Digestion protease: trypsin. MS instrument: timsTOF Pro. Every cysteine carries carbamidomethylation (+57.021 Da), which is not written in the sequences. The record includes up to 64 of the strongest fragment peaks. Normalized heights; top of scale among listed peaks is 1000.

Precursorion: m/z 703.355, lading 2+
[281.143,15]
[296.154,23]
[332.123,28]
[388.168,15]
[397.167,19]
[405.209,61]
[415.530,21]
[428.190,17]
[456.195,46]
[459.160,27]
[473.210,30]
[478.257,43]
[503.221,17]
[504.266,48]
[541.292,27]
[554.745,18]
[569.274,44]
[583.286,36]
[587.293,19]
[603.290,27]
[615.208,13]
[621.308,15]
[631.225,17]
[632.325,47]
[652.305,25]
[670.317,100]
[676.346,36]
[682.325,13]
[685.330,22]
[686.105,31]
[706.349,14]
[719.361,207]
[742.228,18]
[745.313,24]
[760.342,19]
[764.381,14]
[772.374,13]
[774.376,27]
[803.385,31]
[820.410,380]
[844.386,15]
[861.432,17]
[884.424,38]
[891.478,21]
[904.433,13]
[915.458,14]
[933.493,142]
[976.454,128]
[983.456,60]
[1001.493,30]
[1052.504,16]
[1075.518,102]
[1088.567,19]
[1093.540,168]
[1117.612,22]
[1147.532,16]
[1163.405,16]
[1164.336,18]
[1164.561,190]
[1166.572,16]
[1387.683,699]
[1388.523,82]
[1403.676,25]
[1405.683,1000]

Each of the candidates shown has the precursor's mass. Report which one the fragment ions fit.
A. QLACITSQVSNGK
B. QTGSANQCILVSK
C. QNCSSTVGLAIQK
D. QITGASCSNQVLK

The answer is A, QLACITSQVSNGK.

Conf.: 99%
Matched peaks: 405.209: y4; 504.266: y5; 632.325: y6; 719.361: y7; 820.410: y8; 933.493: y9; 1093.540: y10; 1164.561: y11; 473.210: b4; 774.376: b7; 1001.493: b9; 803.385: y8-NH3; 1075.518: y10-H2O; 1147.532: y11-NH3; 296.154: b3-NH3; 456.195: b4-NH3; 569.274: b5-NH3; 670.317: b6-NH3; 884.424: b8-H2O
Looks chimeric with: MAEVDGQLEAESK/2 at m/z 703.82, with 332.123: b3; 676.346: y6; 844.386: b8; 976.454: y9